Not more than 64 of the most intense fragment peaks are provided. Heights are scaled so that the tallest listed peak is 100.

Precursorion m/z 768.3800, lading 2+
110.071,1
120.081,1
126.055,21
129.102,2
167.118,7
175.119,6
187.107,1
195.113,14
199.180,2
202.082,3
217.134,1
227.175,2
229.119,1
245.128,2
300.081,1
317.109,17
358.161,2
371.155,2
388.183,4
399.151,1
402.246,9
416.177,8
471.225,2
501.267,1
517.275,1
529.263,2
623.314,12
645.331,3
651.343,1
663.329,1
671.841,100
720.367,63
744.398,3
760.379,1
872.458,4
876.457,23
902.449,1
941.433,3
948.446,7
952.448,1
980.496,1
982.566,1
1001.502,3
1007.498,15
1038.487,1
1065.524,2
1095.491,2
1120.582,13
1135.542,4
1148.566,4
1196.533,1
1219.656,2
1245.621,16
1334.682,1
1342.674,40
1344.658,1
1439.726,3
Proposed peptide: NSDVIMPQYALER
Confidence: good, 85%
Also possible: SNDVIMPQYALER (speculative, 5%)
More than one sequence is compatible with the scan.
Modifications: none | Calculated mass: 1534.7450 Da | Precursor error: +0.3 ppm | Bond coverage: 7 of 12 | Order taken from the database: N1-S2, P7-Q8, Y9-E12
Ion assignments for the first candidate: 175.119 -> y1, 202.082 -> b2, 300.081 -> b3-NH3, 317.109 -> b3, 388.183 -> a4, 399.151 -> b4-NH3, 416.177 -> b4, 501.267 -> a5, 529.263 -> b5, 651.343 -> y5, 876.457 -> y7, 1007.498 -> y8, 1120.582 -> y9, 1219.656 -> y10, 1334.682 -> y11

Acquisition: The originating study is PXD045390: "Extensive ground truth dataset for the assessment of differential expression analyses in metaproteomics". Peptides were produced with trypsin as the protease. Spectra were acquired by HCD fragmentation; the instrument was Orbitrap Exploris 480.